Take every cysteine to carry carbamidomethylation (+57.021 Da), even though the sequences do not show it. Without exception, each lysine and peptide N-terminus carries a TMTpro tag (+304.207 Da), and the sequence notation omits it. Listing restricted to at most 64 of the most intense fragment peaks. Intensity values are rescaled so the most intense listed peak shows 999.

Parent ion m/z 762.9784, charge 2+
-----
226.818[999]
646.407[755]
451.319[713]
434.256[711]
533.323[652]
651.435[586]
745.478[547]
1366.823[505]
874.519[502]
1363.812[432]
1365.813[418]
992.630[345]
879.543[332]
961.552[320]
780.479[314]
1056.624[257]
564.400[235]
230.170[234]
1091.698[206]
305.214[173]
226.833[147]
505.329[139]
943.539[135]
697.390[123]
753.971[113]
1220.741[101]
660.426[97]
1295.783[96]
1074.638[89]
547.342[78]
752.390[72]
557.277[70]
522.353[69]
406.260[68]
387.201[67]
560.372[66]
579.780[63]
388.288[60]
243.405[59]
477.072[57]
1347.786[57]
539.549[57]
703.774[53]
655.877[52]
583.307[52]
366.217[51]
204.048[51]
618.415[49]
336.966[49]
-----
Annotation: 305.214 [tag ion], 406.260 [a1], 434.256 [b1], 451.319 [y1], 505.329 [a2], 533.323 [b2], 564.400 [y2], 618.415 [a3], 646.407 [b3], 651.435 [y3], 745.478 [b4], 753.971 [prec-H2O++], 780.479 [y4], 874.519 [b5], 879.543 [y5], 943.539 [b6-H2O], 961.552 [b6], 992.630 [y6], 1056.624 [b7-H2O], 1074.638 [b7], 1091.698 [y7]
Hits:
1. EVLVESLK (confidence 0.99)
Mods: only the fixed ones; Elemental formula: C57[13C]14H123N11[15N]4O20; Error: +0.2 ppm; Share of listed intensity explained: 63%; Cleavages seen: 7 of 7; Organism: Bdellovibrio bacteriovorus

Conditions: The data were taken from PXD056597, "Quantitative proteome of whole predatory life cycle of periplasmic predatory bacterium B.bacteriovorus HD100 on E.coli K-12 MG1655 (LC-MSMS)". The sample derives from Bdellovibrio bacteriovorus HD100. The sample: strain: HD100 and K-12 MG1655; material: cell pellet; genotype: wild type; medium: Ca/HEPES buffer. Proteins were proteolysed with trypsin. Measured on Orbitrap Fusion Lumos.